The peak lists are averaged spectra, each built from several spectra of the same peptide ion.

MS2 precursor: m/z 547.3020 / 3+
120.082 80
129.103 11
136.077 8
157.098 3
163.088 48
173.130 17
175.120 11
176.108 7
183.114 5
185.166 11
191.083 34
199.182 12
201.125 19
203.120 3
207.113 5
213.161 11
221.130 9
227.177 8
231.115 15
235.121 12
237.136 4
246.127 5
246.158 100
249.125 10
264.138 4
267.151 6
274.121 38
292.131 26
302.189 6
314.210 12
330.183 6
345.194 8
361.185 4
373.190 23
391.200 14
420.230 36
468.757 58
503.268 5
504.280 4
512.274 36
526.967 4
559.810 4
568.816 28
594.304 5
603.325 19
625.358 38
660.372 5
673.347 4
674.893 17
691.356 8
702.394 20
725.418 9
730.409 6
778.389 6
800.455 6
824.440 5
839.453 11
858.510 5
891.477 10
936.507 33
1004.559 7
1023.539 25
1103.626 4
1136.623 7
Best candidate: [Carbamyl]-FTVLISPHVNKDAR - 99%
Modifications: carbamylation on the N-terminus
Chemical formula: C73H118N22O21
Calculated mass: 1638.8842 Da
Explained intensity: 84%
Bond coverage: 12 of 13
Annotation:
120.082  immonium F
163.088  a1
173.130  internal TV-CO
175.120  y1
183.114  internal TV-H2O
185.166  internal VL-CO
191.083  b1
199.182  internal LI-CO
201.125  internal TV
213.161  internal VL
227.177  internal LI
235.121  internal PH
237.136  internal HV
246.158  y2
264.138  a2
274.121  b2-H2O
292.131  b2
314.210  internal TVL
361.185  y3
373.190  b3-H2O
391.200  b3
420.230  y7++
468.757  y8++
503.268  y9-H2O++
504.280  b4
512.274  y9++
559.810  y10-H2O++
568.816  y10++
603.325  y5
625.358  y11++
674.893  y12++
691.356  internal PHVNKD
702.394  y6
725.418  y13++
839.453  y7
936.507  y8
1023.539  y9
1136.623  y10

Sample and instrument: Origin (species): Escherichia coli. Fragmentation was carried out by HCD.